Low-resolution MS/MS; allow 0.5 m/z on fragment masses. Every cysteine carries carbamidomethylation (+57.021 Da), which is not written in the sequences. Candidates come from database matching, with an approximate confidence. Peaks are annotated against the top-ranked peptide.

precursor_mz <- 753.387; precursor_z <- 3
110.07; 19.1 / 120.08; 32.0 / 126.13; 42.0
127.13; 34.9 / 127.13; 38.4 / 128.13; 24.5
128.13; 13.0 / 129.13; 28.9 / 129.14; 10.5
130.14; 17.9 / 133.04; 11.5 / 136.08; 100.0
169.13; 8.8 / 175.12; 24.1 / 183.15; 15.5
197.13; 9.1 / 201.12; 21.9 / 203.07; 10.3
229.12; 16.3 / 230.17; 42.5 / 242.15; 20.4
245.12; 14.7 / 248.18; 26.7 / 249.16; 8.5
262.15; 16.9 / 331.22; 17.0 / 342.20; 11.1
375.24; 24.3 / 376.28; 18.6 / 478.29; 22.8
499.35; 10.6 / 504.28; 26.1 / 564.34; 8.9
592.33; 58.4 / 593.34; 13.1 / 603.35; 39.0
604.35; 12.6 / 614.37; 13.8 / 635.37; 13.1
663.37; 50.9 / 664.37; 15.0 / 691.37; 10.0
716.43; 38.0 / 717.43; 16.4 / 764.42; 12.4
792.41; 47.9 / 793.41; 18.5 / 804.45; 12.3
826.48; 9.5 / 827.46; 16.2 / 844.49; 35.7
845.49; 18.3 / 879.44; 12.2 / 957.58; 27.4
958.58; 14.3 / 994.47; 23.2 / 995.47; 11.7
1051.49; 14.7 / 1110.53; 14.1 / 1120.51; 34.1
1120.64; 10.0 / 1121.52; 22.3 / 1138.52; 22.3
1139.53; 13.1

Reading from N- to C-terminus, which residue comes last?
It is arginine (R).

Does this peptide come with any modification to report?
Yes, it carries phosphorylation on T10.

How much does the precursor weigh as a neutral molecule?
It is 2257.139 Da, since (m/z − 1.00728) × 3 gives that value.

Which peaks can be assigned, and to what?
ion	m/z
b6	792.41
y5	716.43
y6	844.49
b9	1120.51
Imm-F	120.08
y7	957.58
b8^2	504.28
y1	175.12
y8	1138.52
b6+i	793.41
y6+i	845.49
b5^2	331.22
y5+i	717.43
y7+i	958.58
y8+i	1139.53
b7	879.44
y6-H2O	826.48

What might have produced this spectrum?
EEFVRMSQLT[+79.9663]LQKRKER
Probability: 0.90
Runners-up: EEFVRMS[+79.9663]QLTLQKRKER [0.05]

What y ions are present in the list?
y1, y5, y6, y7 and y8.